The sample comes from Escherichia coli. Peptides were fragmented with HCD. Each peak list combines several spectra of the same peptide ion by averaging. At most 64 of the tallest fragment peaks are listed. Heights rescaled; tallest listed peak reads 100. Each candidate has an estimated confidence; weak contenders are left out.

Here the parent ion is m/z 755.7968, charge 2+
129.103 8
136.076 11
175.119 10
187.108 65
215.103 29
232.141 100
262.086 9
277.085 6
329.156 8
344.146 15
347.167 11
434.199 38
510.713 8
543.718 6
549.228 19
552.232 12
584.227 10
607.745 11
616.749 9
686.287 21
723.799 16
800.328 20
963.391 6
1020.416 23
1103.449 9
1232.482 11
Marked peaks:
175.119 y1
232.141 y2
347.167 y3
434.199 y4
549.228 y5
686.287 y6
800.328 y7
963.391 y8
1020.416 y9
510.713 y9(2+)
584.227 y10(2+)
215.103 b2
344.146 b3
329.156 y3-H2O
1103.449 y10-CH4SO
552.232 y10-CH4SO(2+)
1232.482 y11-CH4SO
187.108 a2
723.799 p-CH4SO(2+)
277.085 internal EM[Oxidation]
136.076 Imm-Y
Likeliest peptide: DVEM[Oxidation]GYNHDSN[Deamidated]GR
Confidence: 0.99
Close rivals: nothing close
Modifications: oxidation on M4 and deamidation on N11 | Explained intensity: 91% | From protein: Phospholipase A1 (pldA, P0A921) | Protein's organism: Escherichia coli | Order not shown by the fragments: D1-V2